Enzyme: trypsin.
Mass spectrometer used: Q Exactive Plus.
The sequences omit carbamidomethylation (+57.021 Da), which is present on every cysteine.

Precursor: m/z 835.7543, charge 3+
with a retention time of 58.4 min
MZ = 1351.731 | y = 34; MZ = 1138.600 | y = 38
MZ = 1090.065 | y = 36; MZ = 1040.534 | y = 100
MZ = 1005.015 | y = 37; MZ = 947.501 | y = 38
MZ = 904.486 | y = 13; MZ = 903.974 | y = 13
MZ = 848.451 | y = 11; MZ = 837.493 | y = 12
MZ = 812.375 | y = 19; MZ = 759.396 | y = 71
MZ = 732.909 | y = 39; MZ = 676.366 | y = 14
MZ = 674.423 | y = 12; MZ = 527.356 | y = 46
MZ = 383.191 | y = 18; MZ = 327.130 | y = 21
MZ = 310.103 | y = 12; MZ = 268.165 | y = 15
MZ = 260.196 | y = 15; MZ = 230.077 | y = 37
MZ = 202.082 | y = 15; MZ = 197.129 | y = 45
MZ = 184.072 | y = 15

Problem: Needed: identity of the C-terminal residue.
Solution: Lysine, symbol K.

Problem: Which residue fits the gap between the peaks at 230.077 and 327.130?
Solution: It works out to 97.053, which fits proline (P) (residue mass 97.053).

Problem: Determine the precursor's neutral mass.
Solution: The expression (m/z − 1.00728) × 3 evaluates to 2504.241 Da.

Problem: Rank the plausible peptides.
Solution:
1. NDPVADSLNDIGDVDKYFPGLLK - 0.99

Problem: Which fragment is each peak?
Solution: 1040.53: y19²⁺, 759.40: y21³⁺, 527.36: y5, 197.13: internal-PV, 732.91: y13²⁺, 947.50: y17²⁺, 1138.60: y21²⁺, 1005.02: y18²⁺, 230.08: b2, 1090.07: y20²⁺, 1351.73: y12, 327.13: b3, 812.38: b8, 383.19: internal-DPVA, 268.17: internal-PVA, 202.08: a2, 260.20: y2, 676.37: y12²⁺, 310.10: b3-NH3, 674.42: y6, 837.49: y7